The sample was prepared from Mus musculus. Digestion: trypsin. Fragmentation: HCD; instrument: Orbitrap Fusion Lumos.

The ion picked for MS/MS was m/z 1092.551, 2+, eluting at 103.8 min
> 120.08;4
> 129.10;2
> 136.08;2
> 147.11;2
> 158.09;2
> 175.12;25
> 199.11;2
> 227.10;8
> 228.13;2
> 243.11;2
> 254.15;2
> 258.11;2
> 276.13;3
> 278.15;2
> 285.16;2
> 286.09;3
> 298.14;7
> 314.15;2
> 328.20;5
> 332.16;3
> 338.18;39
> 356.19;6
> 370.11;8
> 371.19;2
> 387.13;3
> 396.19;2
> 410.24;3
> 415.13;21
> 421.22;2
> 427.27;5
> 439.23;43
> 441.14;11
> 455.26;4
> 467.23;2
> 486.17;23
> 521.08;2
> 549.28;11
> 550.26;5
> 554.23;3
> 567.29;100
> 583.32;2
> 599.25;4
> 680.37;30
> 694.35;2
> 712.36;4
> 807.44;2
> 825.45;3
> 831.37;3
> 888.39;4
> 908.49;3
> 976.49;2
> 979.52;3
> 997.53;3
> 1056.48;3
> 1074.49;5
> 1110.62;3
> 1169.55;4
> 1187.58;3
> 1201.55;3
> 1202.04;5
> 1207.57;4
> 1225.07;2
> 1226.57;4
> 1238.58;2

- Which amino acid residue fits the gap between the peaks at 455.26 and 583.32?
  A gap of 128.06 fits glutamine (Q), residue mass 128.06.

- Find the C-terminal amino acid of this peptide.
  Arginine, written R.

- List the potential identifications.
  GLGGAVQELTALSVGC(+47.98)IQTYR
Est. probability: 0.90
Next best: none in contention

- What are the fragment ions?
  175.12 is y1, 338.18 is y2, 439.23 is y3, 567.29 is y4, 680.37 is y5, 831.37 is y6, 888.39 is y7, 1074.49 is y9, 1187.58 is y10, 228.13 is b3, 285.16 is b4, 356.19 is b5, 455.26 is b6, 583.32 is b7, 712.36 is b8, 825.45 is b9, 997.53 is b11, 1110.62 is b12, 158.09 is y1-NH3, 421.22 is y3-H2O, 549.28 is y4-H2O, 550.26 is y4-NH3, 1056.48 is y9-H2O, 694.35 is b8-H2O, 807.44 is b9-H2O, 908.49 is b10-H2O, 979.52 is b11-H2O, 328.20 is a5, 427.27 is a6, 258.11 is internal QE, 371.19 is internal QEL, 136.08 is immonium Y

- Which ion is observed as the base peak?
  m/z 567.29 is due to y4, that is, the last 4 residues (QTYR), charge 1+.

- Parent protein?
  BLOC-1-related complex subunit 6 (Borcs6, Q9D6W8), residues 284 to 304.